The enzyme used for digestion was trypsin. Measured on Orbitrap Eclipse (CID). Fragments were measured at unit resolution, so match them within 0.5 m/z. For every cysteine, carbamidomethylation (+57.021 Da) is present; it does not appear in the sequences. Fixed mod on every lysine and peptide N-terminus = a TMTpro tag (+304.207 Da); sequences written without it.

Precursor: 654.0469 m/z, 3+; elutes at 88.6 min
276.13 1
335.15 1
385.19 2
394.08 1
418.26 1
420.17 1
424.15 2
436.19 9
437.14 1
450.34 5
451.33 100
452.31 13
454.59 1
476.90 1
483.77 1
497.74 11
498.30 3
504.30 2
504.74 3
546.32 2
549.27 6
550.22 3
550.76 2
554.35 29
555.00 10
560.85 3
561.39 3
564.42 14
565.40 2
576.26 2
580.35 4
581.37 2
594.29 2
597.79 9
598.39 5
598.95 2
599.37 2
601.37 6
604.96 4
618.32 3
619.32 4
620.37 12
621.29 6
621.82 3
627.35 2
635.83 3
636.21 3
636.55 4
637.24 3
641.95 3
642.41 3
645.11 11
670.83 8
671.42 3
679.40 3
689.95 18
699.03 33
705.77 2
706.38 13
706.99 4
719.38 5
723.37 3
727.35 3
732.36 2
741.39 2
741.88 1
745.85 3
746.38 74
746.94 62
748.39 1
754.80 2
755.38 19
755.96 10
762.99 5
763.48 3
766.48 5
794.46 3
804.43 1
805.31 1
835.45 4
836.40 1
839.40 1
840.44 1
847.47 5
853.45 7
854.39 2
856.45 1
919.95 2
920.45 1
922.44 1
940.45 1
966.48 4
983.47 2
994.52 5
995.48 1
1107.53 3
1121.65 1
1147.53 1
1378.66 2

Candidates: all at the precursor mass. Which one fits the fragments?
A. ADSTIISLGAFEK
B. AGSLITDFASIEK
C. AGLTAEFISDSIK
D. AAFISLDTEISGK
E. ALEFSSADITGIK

Selected: C, AGLTAEFISDSIK.

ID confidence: 99%
Ion assignments: 451.33 -> y_1+ +K; 564.42 -> y_2+ +I; 766.48 -> y_4+ +DS; 853.45 -> y_5+ +S; 966.48 -> y_6+ +I; 621.82 -> y_8++ +EF; 546.32 -> b_3+ +AGL; 847.47 -> b_6+ +TAE; 994.52 -> b_7+ +F; 497.74 -> b_7++; 1107.53 -> b_8+ +I; 554.35 -> b_8++; 597.79 -> b_9++ +S; 699.03 -> b_11++ +DS; 835.45 -> y_5-H2O+; 1378.66 -> b_11-H2O+; 689.95 -> b_11-H2O++; 746.38 -> b_12-H2O++; 755.38 -> b_12++ or y_11-H2O++; 452.31 -> y_1+ 13C; 565.40 -> y_2+ 13C; 836.40 -> y_5-H2O+ 13C; 854.39 -> y_5+ 13C; 995.48 -> b_7+ 13C